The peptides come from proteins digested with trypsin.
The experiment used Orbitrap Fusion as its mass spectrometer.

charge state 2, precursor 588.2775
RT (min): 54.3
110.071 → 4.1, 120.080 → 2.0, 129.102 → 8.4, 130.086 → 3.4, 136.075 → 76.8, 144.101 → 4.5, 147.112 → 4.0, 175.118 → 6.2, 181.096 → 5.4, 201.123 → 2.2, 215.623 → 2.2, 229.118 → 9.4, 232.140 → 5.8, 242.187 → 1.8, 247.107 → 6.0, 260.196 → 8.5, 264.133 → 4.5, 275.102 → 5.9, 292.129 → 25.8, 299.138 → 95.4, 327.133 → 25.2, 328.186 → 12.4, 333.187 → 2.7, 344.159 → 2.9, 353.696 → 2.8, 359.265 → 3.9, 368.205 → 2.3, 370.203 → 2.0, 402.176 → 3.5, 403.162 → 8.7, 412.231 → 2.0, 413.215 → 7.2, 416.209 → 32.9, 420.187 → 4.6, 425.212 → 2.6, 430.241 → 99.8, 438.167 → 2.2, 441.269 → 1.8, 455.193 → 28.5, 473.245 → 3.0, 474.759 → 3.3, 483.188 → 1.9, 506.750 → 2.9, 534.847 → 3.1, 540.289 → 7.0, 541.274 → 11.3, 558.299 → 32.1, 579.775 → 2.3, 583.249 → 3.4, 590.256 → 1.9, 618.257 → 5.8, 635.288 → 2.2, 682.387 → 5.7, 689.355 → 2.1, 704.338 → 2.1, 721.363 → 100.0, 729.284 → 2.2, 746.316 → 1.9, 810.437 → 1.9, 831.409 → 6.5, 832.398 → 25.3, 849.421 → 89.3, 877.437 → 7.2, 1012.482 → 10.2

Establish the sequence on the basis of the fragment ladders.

With a charge of 2+, the precursor at m/z 588.2775 amounts to 1174.540 Da as a neutral molecule.

The y series goes from the C-terminus, and its starting value is water plus a proton (19.018):
y1 175.118: +156.100 = R
y2 232.140: +57.022 = G
y3 333.187: +101.047 = T
y4 430.241: +97.054 = P
y5 558.299: +128.058 = Q
y6 721.363: +163.064 = Y
y7 849.421: +128.058 = Q
y8 1012.482: +163.061 = Y
Remainder from the last y ion to MH+: 163.07 = Y

We read the b series from the N-terminus, starting from a proton (1.007):
b2 327.133: +326.126 = a gap consistent with Y + Y
b3 455.193: +128.060 = Q
b4 618.257: +163.064 = Y
b5 746.316: +128.059 = Q

matched_peptide = YYQYQPTGR; calculated_mass = 1174.541 Da.

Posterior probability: 99%
Matched peaks:
y1+: 175.118
y2+: 232.140
y3+: 333.187
y4+: 430.241
y4++: 215.623
y5+: 558.299
y6+: 721.363
y7+: 849.421
y7++: 425.212
y8+: 1012.482
y8++: 506.750
b2+: 327.133
b3+: 455.193
b4+: 618.257
b5+: 746.316
y4-H2O+: 412.231
y4-NH3+: 413.215
y5-H2O+: 540.289
y5-NH3+: 541.274
y6-NH3+: 704.338
y7-H2O+: 831.409
y7-NH3+: 832.398
y7-H2O++: 416.209
b3-NH3+: 438.167
b5-NH3+: 729.284
a2+: 299.138
a4+: 590.256
int(YQ-CO): 264.133
int(YQ): 292.129
int(QYQ): 420.187
int(YQYQ): 583.249
imm Y: 136.075